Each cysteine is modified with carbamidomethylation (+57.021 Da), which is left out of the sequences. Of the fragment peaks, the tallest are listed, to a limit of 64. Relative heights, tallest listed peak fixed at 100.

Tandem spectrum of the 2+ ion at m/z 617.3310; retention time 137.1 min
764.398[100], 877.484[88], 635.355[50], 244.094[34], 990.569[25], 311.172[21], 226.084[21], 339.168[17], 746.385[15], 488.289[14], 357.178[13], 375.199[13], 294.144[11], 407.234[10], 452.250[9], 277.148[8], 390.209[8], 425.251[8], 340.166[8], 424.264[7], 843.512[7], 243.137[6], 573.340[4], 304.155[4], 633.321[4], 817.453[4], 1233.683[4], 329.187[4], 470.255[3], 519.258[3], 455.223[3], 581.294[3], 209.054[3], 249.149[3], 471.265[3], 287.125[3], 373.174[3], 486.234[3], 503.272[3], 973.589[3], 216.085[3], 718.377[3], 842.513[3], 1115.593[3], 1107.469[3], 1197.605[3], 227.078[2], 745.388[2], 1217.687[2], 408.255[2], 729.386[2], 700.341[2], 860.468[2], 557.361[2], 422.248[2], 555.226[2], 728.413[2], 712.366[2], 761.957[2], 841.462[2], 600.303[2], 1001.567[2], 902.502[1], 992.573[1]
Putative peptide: ENIIEFLAER
P(correct): 99%
Not ruled out: none in contention
Theoretical neutral mass: 1232.6401 Da | Error: +5.9 ppm | Share of listed intensity explained: 71% | Cleavages seen: 7 of 9 | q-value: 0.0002 | Source protein: Transmembrane protein 126A L homeolog isoform X1 (tmem126a.L, A0A8J0UAA9) | Protein positions: 32-41 | Observed mass: 1232.647 Da | Stretches of unproven order: E1-N2, E9-R10
Peak labels: y2 (304.155); y3 (375.199); y4 (488.289); y5 (635.355); y6 (764.398); y7 (877.484); y8 (990.569); b2 (244.094); b3 (357.178); b4 (470.255); b6 (746.385); y4-NH3 (471.265); y7-NH3 (860.468); b2-H2O (226.084); b3-H2O (339.168); b4-H2O (452.250); b5-H2O (581.294); b7-H2O (841.462); a3 (329.187); a6 (718.377); IE internal (243.137)

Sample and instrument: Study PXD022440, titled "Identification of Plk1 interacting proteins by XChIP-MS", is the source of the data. Taxon: Xenopus laevis. The proteins were cleaved with trypsin. Instrument of acquisition: TripleTOF 4600.